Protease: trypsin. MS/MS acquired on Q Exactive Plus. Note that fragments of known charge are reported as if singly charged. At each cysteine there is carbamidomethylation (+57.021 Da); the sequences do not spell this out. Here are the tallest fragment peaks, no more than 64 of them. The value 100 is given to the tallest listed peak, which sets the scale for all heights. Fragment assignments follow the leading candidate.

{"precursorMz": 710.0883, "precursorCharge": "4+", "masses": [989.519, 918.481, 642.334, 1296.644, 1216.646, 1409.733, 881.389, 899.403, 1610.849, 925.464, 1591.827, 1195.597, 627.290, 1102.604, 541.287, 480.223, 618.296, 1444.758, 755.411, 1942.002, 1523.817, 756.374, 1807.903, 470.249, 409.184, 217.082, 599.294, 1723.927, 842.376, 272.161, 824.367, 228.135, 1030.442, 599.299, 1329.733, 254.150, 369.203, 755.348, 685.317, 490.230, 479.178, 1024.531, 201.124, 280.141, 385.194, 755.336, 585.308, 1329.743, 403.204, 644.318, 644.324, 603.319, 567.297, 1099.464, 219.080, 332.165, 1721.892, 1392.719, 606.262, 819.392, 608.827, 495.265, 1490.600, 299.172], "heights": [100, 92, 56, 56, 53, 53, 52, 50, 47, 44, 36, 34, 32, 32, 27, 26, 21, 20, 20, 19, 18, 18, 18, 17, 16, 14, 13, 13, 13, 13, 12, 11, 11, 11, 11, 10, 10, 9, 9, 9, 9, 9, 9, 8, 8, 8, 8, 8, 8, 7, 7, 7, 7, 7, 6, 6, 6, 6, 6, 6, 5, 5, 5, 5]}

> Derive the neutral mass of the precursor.
With 1.00728 as the proton mass, (m/z − 1.00728) × 4 = 2836.324 Da.

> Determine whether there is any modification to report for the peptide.
No, there is none to report.

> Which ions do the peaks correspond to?
369.20 = y3 | 470.25 = y4 | 541.29 = y5 | 642.33 = y6 | 755.41 = y7 | 918.48 = y8 | 989.52 = y9 | 495.27 = y9^2 | 1102.60 = y10 | 1216.65 = y11 | 608.83 = y11^2 | 1329.73 = y12 | 1444.76 = y13 | 1591.83 = y14 | 1807.90 = y16 | 280.14 = b3 | 409.18 = b4 | 480.22 = b5 | 627.29 = b6 | 755.35 = b7 | 842.38 = b8 | 899.40 = b9 | 1030.44 = b10 | 824.37 = b8-H2O | 881.39 = b9-H2O | 1099.46 = b11-H2O | 1490.60 = b14-H2O | 599.29 = a6 | 217.08 = internal SE | 219.08 = internal MS | 228.14 = internal IN | 299.17 = internal NLA | 479.18 = internal SEFD | 490.23 = internal FDIN

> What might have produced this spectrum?
AAHEAFQSGMSEFDINLAYLTATGHR [almost certain, 99%]

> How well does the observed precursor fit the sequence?
The calculated m/z comes out at 710.0882, for an error of +0.1 ppm.

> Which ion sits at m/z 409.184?
mz=409.184; ion=b4; description=the first 4 residues (AAHE), charge 1+